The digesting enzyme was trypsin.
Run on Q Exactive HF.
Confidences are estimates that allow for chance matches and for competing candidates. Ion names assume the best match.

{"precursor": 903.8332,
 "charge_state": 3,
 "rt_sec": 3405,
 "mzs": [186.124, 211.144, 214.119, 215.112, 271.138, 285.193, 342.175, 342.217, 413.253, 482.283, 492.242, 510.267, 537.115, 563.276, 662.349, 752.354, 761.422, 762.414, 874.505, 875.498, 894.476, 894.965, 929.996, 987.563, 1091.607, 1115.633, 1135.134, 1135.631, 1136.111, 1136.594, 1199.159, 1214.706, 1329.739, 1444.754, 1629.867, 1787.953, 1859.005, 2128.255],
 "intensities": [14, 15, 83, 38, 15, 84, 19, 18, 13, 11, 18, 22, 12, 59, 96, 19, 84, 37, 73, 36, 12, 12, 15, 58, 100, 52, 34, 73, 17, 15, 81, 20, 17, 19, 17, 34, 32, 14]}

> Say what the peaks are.
| m/z | ion |
|---|---|
| 186.124 | a3 |
| 211.144 | internal-PL |
| 214.119 | b3 |
| 271.138 | internal-GGVG |
| 492.242 | y4 |
| 510.267 | b7-H2O |
| 563.276 | y5 |
| 662.349 | y6 |
| 761.422 | y7 |
| 874.505 | y8 |
| 894.476 | y17++ |
| 929.996 | y18++ |
| 1091.607 | y21++ |
| 1115.633 | y10 |
| 1135.134 | y22++ |
| 1135.631 | y22++ 13C |
| 1199.159 | y24++ |
| 1214.706 | y11 |
| 1329.739 | y12 |
| 1444.754 | y13 |
| 1629.867 | y15 |
| 1787.953 | y17 |
| 1859.005 | y18 |

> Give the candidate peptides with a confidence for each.
1. VGGVGASPLLAGTGKDDVQLLVVATSER - secure

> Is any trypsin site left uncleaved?
The sequence shows 1: after K15.

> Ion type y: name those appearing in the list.
y4, y5, y6, y7, y8, y10, y11, y12, y13, y15, y17, y18, y21, y22 and y24.

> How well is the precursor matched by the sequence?
+2.5 ppm, based on a calculated m/z of 903.8309.

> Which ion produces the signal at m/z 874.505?
The identity of the m/z 874.505 peak is y8: the last 8 residues (LVVATSER), charge 1+.